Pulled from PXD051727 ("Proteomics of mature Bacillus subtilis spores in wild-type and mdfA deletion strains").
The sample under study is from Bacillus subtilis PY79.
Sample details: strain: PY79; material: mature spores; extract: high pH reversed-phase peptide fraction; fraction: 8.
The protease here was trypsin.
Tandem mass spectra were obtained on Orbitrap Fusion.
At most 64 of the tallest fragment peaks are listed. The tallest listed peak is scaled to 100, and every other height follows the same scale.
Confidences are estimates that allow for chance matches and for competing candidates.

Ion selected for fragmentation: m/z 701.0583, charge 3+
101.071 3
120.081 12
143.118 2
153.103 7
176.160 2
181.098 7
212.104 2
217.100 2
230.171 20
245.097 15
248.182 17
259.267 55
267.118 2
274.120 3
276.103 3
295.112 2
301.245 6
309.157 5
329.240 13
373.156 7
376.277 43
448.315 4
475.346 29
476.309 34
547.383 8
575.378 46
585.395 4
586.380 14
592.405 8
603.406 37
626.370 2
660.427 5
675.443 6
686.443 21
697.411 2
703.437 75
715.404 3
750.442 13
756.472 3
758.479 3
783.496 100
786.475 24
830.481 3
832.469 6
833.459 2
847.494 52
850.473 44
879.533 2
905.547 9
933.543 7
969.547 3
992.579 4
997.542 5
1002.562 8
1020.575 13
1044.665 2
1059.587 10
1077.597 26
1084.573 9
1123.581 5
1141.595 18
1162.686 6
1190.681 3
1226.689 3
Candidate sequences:
* [TMT6plex]-VFVQM[Oxidation]FSGIPM[Oxidation]QVK[TMT6plex] - 0.99
Modified residues: a TMT 6/10/11-plex tag on the N-terminus, oxidation on M5, oxidation on M11 and a TMT 6/10/11-plex tag on K14; Molecular formula: C91[13C]8H159N19[15N]2O24S2; Calculated monoisotopic mass: 2100.1517 Da; Mass error: +0.6 ppm; Bonds covered: 13 of 13; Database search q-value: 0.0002; Protein's organism: Bacillus subtilis; Measured neutral mass: 2100.153 Da; Order not shown by the fragments: none
Identified fragments: imm. Q = 101.071, imm. F = 120.081, int PM[Oxidation]-CO = 217.100, intact tag = 230.171, int PM[Oxidation] = 245.097, int M[Oxidation]F-CO = 267.118, int QM[Oxidation] = 276.103, int M[Oxidation]F = 295.112, a1 = 301.245, b1 = 329.240, int PM[Oxidation]Q = 373.156, y1 = 376.277, a2 = 448.315, y2 = 475.346, b2 = 476.309, a3 = 547.383, b3 = 575.378, y3-H2O = 585.395, y3-NH3 = 586.380, y3 = 603.406, a4 = 675.443, y4-CH4SO = 686.443, b4 = 703.437, y4 = 750.442, y5-CH4SO = 783.496, b5-CH4SO = 786.475, b5-H2O = 832.469, y5 = 847.494, b5 = 850.473, b6-CH4SO = 933.543, a6 = 969.547, b6 = 997.542, b7-CH4SO = 1020.575, b8-CH4SO = 1077.597, b7 = 1084.573, b8-H2O = 1123.581, b8 = 1141.595, b9-CH4SO = 1190.681